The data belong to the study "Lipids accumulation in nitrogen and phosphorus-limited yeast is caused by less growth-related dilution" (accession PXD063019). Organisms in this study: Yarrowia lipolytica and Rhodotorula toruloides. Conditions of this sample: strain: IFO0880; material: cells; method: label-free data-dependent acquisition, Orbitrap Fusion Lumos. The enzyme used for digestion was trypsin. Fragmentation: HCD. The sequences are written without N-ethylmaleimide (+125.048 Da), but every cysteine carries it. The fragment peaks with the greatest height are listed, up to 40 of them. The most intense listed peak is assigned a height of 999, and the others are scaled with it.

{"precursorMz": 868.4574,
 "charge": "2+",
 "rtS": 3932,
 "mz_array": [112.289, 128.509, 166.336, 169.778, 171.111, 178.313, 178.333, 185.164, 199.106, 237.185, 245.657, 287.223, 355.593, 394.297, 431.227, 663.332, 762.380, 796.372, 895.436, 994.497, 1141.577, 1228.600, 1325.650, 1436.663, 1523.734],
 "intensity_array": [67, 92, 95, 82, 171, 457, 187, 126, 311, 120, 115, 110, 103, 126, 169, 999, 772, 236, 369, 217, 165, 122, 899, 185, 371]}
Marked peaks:
796.372,y(8)
895.436,y(9) +V
994.497,y(10) +V
1141.577,y(11) +F
1228.600,y(12) +S
1325.650,y(13) +P
663.332,y(13)²⁺
1523.734,y(15) +PT
762.380,y(15)²⁺
185.164,a(2)
171.111,PT-CO internal
199.106,PT internal
431.227,PSFV internal
Leading candidate: LVPTPSFVVTASSSTDK
ID confidence: 0.90
Chemical formula: C77H126N18O27 | Precursor error: -2.1 ppm | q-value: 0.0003 | From protein: Nucleoporin Nup120/160-domain containing protein (FGENESH: predicted gene_9.395, A0A0K3CJT4) | Species: Rhodotorula toruloides | Neutral mass: 1734.900 Da